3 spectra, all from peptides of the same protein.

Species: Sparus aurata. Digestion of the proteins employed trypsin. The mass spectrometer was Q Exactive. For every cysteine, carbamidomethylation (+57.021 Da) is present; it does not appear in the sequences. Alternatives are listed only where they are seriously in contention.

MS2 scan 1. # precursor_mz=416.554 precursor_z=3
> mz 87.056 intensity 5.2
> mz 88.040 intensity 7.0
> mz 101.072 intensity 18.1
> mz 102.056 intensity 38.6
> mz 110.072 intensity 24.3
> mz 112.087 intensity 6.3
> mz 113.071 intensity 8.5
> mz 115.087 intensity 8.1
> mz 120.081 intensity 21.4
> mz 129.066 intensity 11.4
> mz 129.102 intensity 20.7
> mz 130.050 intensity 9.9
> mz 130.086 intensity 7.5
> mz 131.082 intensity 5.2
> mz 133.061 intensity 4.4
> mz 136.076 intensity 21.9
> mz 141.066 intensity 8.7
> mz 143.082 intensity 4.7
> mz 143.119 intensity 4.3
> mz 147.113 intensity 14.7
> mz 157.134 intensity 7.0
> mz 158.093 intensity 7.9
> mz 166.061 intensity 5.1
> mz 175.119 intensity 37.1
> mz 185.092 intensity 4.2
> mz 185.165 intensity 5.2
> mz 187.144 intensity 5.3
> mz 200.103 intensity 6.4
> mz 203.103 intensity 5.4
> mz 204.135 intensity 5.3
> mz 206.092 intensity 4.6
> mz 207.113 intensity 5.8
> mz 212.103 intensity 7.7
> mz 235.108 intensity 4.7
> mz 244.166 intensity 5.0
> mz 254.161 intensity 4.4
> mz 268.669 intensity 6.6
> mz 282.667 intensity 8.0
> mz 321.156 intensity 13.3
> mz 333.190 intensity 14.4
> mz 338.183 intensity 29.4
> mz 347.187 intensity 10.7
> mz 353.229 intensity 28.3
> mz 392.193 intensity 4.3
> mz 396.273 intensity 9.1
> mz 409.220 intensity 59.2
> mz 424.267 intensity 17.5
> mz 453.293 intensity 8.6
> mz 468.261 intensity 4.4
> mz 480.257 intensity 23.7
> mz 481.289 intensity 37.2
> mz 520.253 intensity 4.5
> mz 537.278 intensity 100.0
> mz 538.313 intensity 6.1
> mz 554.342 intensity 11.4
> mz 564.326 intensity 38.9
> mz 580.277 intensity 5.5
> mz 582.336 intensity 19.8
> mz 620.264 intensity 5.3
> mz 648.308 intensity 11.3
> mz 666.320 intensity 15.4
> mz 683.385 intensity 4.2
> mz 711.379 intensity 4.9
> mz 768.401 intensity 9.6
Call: RPVAGTEGAAYR (0.99)
Peak identities:
* 175.119 = y1
* 338.183 = y2
* 409.220 = y3
* 480.257 = y4
* 537.278 = y5
* 666.320 = y6
* 254.161 = b2
* 353.229 = b3
* 424.267 = b4
* 481.289 = b5
* 582.336 = b6
* 711.379 = b7
* 768.401 = b8
* 158.093 = y1-NH3
* 321.156 = y2-NH3
* 392.193 = y3-NH3
* 520.253 = y5-NH3
* 648.308 = y6-H2O
* 564.326 = b6-H2O
* 282.667 = b6-H2O++
* 347.187 = b7-H2O++
* 396.273 = a4
* 453.293 = a5
* 554.342 = a6
* 683.385 = a7
* 101.072 = int AG-CO
* 115.087 = int AA-CO
* 129.066 = int AG
* 143.082 = int AA
* 200.103 = int GAA
* 207.113 = int AY-CO
* 235.108 = int AY
* 102.056 = imm(E)
* 112.087 = imm(R-NH3)
* 136.076 = imm(Y)

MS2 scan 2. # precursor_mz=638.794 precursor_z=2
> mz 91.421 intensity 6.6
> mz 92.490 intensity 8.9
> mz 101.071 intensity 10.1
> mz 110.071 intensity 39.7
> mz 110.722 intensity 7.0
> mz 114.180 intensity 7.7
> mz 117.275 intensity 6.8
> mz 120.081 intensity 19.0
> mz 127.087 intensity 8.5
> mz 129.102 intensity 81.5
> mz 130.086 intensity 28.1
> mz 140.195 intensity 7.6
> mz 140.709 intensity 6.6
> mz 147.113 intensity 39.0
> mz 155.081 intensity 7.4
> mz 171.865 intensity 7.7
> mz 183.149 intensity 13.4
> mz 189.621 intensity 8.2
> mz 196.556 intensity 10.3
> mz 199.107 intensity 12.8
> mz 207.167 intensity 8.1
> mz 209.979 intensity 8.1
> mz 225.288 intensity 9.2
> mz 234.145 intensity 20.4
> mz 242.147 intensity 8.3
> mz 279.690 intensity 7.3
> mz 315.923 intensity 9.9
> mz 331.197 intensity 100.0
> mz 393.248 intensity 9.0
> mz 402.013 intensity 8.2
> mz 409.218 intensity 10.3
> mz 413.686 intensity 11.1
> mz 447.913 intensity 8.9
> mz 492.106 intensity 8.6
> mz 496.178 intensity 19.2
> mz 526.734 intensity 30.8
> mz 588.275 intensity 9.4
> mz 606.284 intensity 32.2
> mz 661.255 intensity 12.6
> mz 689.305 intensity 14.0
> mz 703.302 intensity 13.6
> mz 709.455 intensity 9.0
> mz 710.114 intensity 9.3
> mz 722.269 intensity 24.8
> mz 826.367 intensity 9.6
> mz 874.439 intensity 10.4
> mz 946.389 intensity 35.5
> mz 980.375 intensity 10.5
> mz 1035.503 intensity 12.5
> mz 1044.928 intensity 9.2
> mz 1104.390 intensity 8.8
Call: [Gln->pyro-Glu]-QLPEHDQDPSK (0.99)
Peak identities:
* 147.113 = y1
* 234.145 = y2
* 331.197 = y3
* 689.305 = y6
* 826.367 = y7
* 413.686 = y7++
* 526.734 = y9++
* 588.275 = b5
* 703.302 = b6
* 946.389 = b8
* 129.102 = y1-H2O
* 130.086 = y1-NH3
* 496.178 = int HDQD
* 722.269 = int PEHDQD
* 101.071 = imm(Q)
* 110.071 = imm(H)

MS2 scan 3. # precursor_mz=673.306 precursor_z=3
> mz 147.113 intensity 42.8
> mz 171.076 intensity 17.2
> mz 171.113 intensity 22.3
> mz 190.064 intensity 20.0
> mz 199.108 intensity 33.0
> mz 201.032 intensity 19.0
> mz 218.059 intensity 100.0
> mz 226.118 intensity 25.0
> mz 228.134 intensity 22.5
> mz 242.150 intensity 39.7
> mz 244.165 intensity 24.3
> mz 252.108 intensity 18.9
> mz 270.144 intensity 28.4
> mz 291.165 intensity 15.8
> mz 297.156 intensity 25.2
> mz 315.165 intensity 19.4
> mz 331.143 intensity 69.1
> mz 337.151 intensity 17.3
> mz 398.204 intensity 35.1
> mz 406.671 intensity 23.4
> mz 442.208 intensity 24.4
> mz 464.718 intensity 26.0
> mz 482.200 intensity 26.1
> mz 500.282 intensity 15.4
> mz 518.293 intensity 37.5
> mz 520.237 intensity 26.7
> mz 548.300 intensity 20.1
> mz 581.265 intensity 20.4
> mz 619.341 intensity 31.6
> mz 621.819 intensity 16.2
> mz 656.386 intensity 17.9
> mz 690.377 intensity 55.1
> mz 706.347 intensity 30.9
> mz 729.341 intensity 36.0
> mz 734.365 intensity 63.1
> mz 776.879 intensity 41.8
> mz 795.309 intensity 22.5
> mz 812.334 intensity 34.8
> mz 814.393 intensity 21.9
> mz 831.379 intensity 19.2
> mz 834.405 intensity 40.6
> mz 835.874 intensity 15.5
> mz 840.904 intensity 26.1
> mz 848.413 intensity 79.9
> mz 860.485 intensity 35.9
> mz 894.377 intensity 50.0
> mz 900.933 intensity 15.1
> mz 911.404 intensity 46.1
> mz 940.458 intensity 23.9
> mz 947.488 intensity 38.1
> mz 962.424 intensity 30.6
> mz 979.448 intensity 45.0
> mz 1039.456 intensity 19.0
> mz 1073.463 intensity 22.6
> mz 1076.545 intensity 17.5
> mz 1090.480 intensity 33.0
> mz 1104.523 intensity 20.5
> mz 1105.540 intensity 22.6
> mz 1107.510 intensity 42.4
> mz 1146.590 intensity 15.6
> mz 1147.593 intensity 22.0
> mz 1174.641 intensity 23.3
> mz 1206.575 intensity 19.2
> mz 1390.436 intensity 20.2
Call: CGLTEHNVQMNSEENKK (0.99)
Peak identities:
* 147.113 = y1
* 518.293 = y4
* 734.365 = y6
* 848.413 = y7
* 979.448 = y8
* 1107.510 = y9
* 1206.575 = y10
* 729.341 = y12++
* 900.933 = y15++
* 218.059 = b2
* 331.143 = b3
* 812.334 = b7
* 406.671 = b7++
* 911.404 = b8
* 1039.456 = b9
* 520.237 = b9++
* 500.282 = y4-H2O
* 315.165 = y5-H2O++
* 831.379 = y7-NH3
* 962.424 = y8-NH3
* 1090.480 = y9-NH3
* 835.874 = y14-NH3++
* 795.309 = b7-NH3
* 894.377 = b8-NH3
* 190.064 = a2
* 171.113 = int GL
* 228.134 = int VQ
* 252.108 = int HN
* 482.200 = int TEHN

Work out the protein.
Testin (TES, A0A671V1X9).

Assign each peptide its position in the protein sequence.
CGLTEHNVQMNSEENKK (46-62), RPVAGTEGAAYR (211-222), QLPEHDQDPSK (229-239).

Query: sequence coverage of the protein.
Together they cover 40 out of 687 residues (6%).